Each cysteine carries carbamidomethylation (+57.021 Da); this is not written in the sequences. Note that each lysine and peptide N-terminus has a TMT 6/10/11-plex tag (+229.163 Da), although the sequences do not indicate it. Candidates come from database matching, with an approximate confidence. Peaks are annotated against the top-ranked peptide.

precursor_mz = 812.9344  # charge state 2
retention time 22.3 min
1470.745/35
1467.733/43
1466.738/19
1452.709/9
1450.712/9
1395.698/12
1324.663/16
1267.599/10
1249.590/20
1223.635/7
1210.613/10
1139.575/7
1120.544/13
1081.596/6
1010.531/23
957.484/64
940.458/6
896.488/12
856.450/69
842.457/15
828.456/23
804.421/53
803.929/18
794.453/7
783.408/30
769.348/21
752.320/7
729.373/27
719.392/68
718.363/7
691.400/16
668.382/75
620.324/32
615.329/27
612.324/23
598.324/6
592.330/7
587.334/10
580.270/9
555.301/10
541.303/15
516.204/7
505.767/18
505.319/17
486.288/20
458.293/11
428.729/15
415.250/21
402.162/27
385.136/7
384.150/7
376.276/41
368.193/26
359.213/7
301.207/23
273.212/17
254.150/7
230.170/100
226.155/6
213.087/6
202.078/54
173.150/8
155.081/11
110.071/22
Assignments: 376.276 is y1, 505.319 is y2, 668.382 is y3, 783.408 is y4, 896.488 is y5, 1010.531 is y6, 505.767 is y6^2, 1139.575 is y7, 1210.613 is y8, 1324.663 is y9, 301.207 is b1, 415.250 is b2, 486.288 is b3, 615.329 is b4, 729.373 is b5, 842.457 is b6, 957.484 is b7, 1120.544 is b8, 1249.590 is b9, 940.458 is b7-NH3, 273.212 is a1, 458.293 is a3, 587.334 is a4, 803.929 is prec-H2O^2, 804.421 is prec-NH3^2, 230.170 is tag ion
Call: ANAENIDYEK [0.99]
Mods: only the fixed ones
Chemical formula: C65[13C]8H115N15[15N]2O24
Monoisotopic mass: 1623.8510 Da
Precursor error: +2.0 ppm
Share of listed intensity explained: 50%
Bond coverage: 9 of 9

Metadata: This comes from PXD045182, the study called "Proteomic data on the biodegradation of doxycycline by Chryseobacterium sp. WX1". The sample was prepared from Chryseobacterium sp. P567. Conditions of this sample: strain: WX1; material: cells; time: 24 h; medium: doxycycline degradation medium. Proteolytic enzyme: trypsin. Mass spectrometer: Orbitrap Exploris 480. Fragmentation method: HCD.